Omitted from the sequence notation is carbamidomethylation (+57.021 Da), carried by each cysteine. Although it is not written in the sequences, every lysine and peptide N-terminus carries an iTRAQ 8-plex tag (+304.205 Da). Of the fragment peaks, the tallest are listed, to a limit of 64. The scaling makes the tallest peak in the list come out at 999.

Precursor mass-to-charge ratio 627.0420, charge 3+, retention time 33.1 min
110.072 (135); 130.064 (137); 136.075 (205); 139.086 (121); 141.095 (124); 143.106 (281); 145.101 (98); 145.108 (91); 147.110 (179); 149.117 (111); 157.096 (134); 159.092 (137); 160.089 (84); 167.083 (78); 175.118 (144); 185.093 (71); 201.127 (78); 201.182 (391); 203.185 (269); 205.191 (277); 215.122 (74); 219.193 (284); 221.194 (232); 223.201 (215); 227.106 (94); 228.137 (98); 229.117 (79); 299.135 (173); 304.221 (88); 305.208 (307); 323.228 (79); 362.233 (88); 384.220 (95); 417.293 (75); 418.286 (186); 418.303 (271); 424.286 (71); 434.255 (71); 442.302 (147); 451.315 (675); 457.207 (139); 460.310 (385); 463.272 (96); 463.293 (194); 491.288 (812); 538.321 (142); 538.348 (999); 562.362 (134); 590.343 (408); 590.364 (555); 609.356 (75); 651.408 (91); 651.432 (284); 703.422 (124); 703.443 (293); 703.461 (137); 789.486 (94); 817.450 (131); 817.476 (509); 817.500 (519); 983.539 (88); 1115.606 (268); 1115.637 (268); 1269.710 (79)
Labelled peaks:
- y1+, 451.32
- y2+, 538.35
- y3+, 651.43
- b1+, 491.29
- b2+, 590.36
- b3+, 703.44
- b4+, 817.48
- b8+, 1115.61
- a1+, 463.29
- a2+, 562.36
- a4+, 789.49
- int NPS, 299.14
- imm. W, 159.09
Ranked matches:
  WVINPSGGLISK (confidence 0.99)
Elemental formula: C73[13C]14H143N21[15N]2O22; Monoisotopic mass: 1878.1188 Da; Precursor error: -7.8 ppm; Matched intensity: 38%; Backbone bonds with an ion: 8 of 11; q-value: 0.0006; Protein match: Sterol carrier protein 2 (SCP2, A0ABI7ZBT2); Position in protein: 360-371; Observed mass: 1878.104 Da; Order taken from the database: P5-G8

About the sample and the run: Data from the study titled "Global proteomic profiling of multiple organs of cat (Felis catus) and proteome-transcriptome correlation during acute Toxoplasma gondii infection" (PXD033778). Sample origin: Felis catus. Experimental condition: time: 7 days post-infection. Proteolysis was carried out with trypsin. The instrument was TripleTOF 5600.